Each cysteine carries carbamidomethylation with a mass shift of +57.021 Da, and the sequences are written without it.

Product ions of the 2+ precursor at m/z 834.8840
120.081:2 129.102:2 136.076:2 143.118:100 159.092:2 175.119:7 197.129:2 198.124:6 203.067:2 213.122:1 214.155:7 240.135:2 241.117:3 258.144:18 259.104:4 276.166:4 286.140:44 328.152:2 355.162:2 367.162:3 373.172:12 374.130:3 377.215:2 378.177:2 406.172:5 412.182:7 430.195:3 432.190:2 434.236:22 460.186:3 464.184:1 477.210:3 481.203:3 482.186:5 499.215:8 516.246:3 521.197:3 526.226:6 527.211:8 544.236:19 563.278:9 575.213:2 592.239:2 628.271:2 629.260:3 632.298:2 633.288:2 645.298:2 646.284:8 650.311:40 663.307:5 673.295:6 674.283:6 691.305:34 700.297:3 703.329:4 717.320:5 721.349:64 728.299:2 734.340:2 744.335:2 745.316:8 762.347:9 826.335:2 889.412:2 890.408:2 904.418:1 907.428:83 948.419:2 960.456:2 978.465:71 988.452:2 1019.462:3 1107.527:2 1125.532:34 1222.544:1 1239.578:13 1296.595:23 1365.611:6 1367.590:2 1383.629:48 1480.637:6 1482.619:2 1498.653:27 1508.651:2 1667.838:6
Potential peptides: unidentified
Precursor neutral mass: 1667.753 Da

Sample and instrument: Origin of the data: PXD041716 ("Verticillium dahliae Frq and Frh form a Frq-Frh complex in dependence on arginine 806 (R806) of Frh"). Organism(s): Verticillium dahliae JR2. The study tests whether the clock proteins Frq and Frh of the plant pathogenic fungus Verticillium dahliae form a complex, and whether this depends on arginine 806 of Frh. GFP pull-downs from strains expressing Frh-GFP or Frh(R806H)-GFP were compared with a wild-type control carrying free GFP, in three biological replicates. Recorded for this sample: strain: JR2; material: mycelium; medium: simulated xylem medium; time: 2 days; extract: GFP pull-down eluate. Enzyme used for proteolysis: trypsin. Mass spectrometer used: Q Exactive HF. Fragment m/z values are singly charged equivalents where a charge could be assigned, and as recorded otherwise.